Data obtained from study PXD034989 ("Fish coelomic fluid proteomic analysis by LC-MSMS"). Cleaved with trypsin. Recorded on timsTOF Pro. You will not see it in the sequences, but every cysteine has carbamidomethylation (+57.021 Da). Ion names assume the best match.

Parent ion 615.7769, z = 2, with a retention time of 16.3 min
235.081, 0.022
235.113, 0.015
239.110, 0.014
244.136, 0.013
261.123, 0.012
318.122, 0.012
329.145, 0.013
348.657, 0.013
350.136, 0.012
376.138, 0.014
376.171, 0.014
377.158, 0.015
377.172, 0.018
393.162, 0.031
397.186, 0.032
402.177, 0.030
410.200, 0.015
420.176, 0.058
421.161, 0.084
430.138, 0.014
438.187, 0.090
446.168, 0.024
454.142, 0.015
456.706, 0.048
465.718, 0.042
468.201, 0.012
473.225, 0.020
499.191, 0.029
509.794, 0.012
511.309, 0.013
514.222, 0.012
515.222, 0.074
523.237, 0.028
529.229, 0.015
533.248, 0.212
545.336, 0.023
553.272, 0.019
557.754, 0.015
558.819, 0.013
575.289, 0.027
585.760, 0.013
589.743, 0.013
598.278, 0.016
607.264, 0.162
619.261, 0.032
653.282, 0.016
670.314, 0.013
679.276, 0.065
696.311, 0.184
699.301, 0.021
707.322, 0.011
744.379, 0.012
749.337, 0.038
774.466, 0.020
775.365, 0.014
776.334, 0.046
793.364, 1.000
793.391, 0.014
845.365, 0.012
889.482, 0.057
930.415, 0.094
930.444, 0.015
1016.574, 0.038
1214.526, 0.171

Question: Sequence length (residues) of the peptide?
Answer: Peptide length = 9 residues.

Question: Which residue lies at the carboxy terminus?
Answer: Arginine, i.e. R.

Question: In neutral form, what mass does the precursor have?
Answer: 1229.539 Da, found by subtracting 1.00728 from the m/z and multiplying the difference by 2.

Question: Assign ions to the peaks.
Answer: 261.123 -> int PY; 318.122 -> y2-NH3; 348.657 -> y5 2+; 397.186 -> y6 2+; 420.176 -> b3-H2O; 421.161 -> b3-NH3; 438.187 -> b3; 456.706 -> y7-H2O 2+; 465.718 -> y7 2+; 514.222 -> y8-NH3 2+; 533.248 -> y4; 607.264 -> p-NH3 2+; 696.311 -> y5; 776.334 -> y6-NH3; 793.364 -> y6; 930.415 -> y7

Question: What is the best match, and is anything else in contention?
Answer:
  WNHPYPTCR (confidence 99%)

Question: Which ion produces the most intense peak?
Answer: The identity of the m/z 793.364 peak is y6: the last 6 residues (PYPTCR), charge 1+.

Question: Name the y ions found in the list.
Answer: y4, y5, y6 and y7.

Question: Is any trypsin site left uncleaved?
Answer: There are none.